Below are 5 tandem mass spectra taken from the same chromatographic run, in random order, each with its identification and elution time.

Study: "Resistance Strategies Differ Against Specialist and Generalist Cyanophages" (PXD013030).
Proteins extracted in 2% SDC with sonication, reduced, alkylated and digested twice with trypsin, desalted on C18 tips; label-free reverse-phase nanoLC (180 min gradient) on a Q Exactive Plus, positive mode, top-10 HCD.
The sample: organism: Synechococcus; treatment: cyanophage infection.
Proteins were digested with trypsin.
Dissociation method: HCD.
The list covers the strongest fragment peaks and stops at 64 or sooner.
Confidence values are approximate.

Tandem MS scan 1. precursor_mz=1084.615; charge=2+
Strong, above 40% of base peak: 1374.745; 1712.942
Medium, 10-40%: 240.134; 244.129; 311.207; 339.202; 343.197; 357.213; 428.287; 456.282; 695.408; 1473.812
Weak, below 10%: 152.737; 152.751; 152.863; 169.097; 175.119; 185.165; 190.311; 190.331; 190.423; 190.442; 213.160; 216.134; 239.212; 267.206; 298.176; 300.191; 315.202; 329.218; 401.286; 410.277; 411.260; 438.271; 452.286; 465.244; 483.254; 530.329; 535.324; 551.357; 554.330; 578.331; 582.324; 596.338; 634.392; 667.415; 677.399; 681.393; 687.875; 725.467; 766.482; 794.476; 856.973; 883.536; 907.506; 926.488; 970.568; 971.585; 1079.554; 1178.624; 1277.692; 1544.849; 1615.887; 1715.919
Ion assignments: 175.119 = y1+ +R | 401.286 = y3+ +LL | 530.329 = y4+ +E | 907.506 = y7+ +FMV | 1079.554 = y9+ +GD | 1178.624 = y10+ +V | 1277.692 = y11+ +V | 1374.745 = y12+ +P | 687.875 = y12++ | 1473.812 = y13+ +V | 1544.849 = y14+ +A | 1615.887 = y15+ +A | 1712.942 = y16+ +P | 856.973 = y16++ | 213.160 = b2+ +IV | 300.191 = b3+ +S | 357.213 = b4+ +G | 456.282 = b5+ +V | 695.408 = b8+ +PAA | 794.476 = b9+ +V | 339.202 = b4-H2O+ | 438.271 = b5-H2O+ | 535.324 = b6-H2O+ | 677.399 = b8-H2O+ | 185.165 = a2+ | 329.218 = a4+ | 428.287 = a5+ | 667.415 = a8+ | 766.482 = a9+ | 169.097 = internal PA | 240.134 = internal PAA | 244.129 = internal VSG | 343.197 = internal VSGV
Suggested sequence: IVSGVPAAVPVVGDFMVELLR [firm, 99%]
RT (min): 226.3

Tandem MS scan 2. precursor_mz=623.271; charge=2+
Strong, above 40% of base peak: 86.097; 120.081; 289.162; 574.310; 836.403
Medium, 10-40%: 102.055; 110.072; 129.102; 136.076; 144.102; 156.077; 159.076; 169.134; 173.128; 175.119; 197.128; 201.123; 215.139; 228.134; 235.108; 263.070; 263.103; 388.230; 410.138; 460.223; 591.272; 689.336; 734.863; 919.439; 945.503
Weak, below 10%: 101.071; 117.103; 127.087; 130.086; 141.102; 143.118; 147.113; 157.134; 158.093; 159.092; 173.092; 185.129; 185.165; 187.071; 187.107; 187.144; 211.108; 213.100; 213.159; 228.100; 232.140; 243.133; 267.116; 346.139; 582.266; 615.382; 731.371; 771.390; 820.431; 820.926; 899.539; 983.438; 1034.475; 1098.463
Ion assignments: 175.119 = y1+ +R | 232.140 = y2+ +G | 289.162 = y3+ +G | 388.230 = y4+ +V | 574.310 = y5+ +W | 689.336 = y6+ +D | 836.403 = y7+ +F | 983.438 = y8+ +M[Oxidation] | 1098.463 = y9+ +D | 263.103 = b2+ +FD | 410.138 = b3+ +M[Oxidation] | 158.093 = y1-NH3+ | 919.439 = y8-CH4SO+ | 1034.475 = y9-CH4SO+ | 346.139 = b3-CH4SO+ | 235.108 = a2+ | 591.272 = precursor-CH4SO++ | 120.081 = imm(F) | 159.092 = imm(W)
Suggested sequence: FDM[Oxidation]FDWVGGR [firm, 99%]
RT (min): 158.7

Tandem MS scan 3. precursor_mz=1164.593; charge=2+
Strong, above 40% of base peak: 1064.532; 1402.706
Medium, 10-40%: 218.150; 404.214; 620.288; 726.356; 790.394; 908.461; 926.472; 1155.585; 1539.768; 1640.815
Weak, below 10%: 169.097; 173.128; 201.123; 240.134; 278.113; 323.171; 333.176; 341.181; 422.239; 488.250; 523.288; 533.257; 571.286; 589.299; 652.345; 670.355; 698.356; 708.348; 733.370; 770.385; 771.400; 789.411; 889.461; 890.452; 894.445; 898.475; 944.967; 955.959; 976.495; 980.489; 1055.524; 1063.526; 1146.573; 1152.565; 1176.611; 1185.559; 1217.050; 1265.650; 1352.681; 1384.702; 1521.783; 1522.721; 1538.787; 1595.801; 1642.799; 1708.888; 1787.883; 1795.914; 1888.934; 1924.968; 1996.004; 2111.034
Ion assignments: 218.150 = y2+ +AK | 333.176 = y3+ +D | 404.214 = y4+ +A | 533.257 = y5+ +E | 620.288 = y6+ +S | 733.370 = y7+ +L | 790.394 = y8+ +G | 889.461 = y9+ +V | 976.495 = y10+ +S | 1063.526 = y11+ +S | 1176.611 = y12+ +I | 1402.706 = y14+ +PE | 1539.768 = y15+ +H | 770.385 = y15++ | 1640.815 = y16+ +T | 1787.883 = y17+ +F | 894.445 = y17++ | 1888.934 = y18+ +T | 944.967 = y18++ | 980.489 = y19++ +A | 1064.532 = y21++ +PA | 201.123 = b2+ +SI | 789.411 = b8+ | 926.472 = b9+ +H | 1152.565 = b11+ +PE | 1265.650 = b12+ +I | 1352.681 = b13+ +S | 1538.787 = b15+ +SV | 1595.801 = b16+ +G | 1708.888 = b17+ +L | 1795.914 = b18+ +S | 1924.968 = b19+ +E | 1996.004 = b20+ +A | 2111.034 = b21+ +D | 1384.702 = y14-H2O+ | 1055.524 = y21-H2O++ | 422.239 = b5-H2O+ | 523.288 = b6-H2O+ | 670.355 = b7-H2O+ | 771.400 = b8-H2O+ | 908.461 = b9-H2O+ | 173.128 = a2+ | 898.475 = a9+ | 1155.585 = precursor-H2O++ | 169.097 = internal PA | 240.134 = internal PAA | 341.181 = internal PAAT | 488.250 = internal PAATF | 589.299 = internal PAATFT | 890.452 = y9+ isotope
Suggested sequence: SIPAATFTHPEISSVGLSEADAK [firm, 99%]
RT (min): 150.5

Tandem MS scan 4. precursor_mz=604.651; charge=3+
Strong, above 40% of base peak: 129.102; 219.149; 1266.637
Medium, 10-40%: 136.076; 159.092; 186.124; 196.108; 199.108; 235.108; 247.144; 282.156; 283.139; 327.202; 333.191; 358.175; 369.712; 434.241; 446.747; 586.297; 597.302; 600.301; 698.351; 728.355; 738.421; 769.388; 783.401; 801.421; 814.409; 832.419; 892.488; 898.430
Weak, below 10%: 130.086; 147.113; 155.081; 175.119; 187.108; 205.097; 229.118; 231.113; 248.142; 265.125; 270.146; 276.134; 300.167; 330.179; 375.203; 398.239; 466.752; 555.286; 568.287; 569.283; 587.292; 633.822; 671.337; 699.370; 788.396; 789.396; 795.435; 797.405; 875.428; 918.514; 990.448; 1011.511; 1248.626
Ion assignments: 147.113 = y1+ +K | 333.191 = y2+ +W | 434.241 = y3+ +T | 597.302 = y4+ +Y | 698.351 = y5+ +T | 769.388 = y6+ +A | 898.430 = y7+ +E | 1011.511 = y8+ +L | 1266.637 = y11+ +PSA | 633.822 = y11++ | 783.401 = y14++ +NGK | 247.144 = b2+ +FV | 801.421 = b8+ | 129.102 = y1-H2O+ | 130.086 = y1-NH3+ | 1248.626 = y11-H2O+ | 219.149 = a2+ | 300.167 = internal NGK | 136.076 = imm(Y) | 159.092 = imm(W)
Suggested sequence: FVNGKPSALEATYTWK [firm, 99%]
RT (min): 130.3

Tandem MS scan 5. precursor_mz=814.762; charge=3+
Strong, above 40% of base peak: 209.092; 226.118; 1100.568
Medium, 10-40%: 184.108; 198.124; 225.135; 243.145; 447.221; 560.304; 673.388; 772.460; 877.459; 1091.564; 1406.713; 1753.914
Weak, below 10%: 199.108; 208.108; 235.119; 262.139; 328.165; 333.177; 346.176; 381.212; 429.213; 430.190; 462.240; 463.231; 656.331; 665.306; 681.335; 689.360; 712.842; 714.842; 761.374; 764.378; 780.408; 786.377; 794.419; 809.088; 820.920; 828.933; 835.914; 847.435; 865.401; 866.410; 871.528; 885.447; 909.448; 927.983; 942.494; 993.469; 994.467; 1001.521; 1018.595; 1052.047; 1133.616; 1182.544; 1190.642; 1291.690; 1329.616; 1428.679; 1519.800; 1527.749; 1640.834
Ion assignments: 560.304 = y5+ | 772.460 = y7+ +IV | 871.528 = y8+ +V | 1018.595 = y9+ +F | 1133.616 = y10+ +D | 1190.642 = y11+ +G | 1291.690 = y12+ +T | 1406.713 = y13+ +D | 1519.800 = y14+ +L | 828.933 = y15++ +H | 1753.914 = y16+ +P | 877.459 = y16++ | 927.983 = y17++ +T | 1001.521 = y18++ +F | 1052.047 = y19++ +T | 1100.568 = y20++ +P | 243.145 = b2+ +NK | 689.360 = b6+ | 462.240 = b8++ +PH | 712.842 = b13++ | 786.377 = b14++ +F | 835.914 = b15++ +V | 1091.564 = y20-H2O++ | 225.135 = b2-H2O+ | 226.118 = b2-NH3+ | 809.088 = precursor-NH3+++ | 199.108 = internal PT | 235.119 = internal PH | 328.165 = internal PTF-H2O | 346.176 = internal PTF | 447.221 = internal PTFT | 463.231 = internal PHLD | 681.335 = internal PTFTPH
Suggested sequence: NKPTFTPHLDTGDFVIVVNAEK [good, 90%]; NKPTFTPHLDTGDFVVIVNAEK [speculative, 5%]
The order of two neighbouring residues is in doubt.
RT (min): 177.8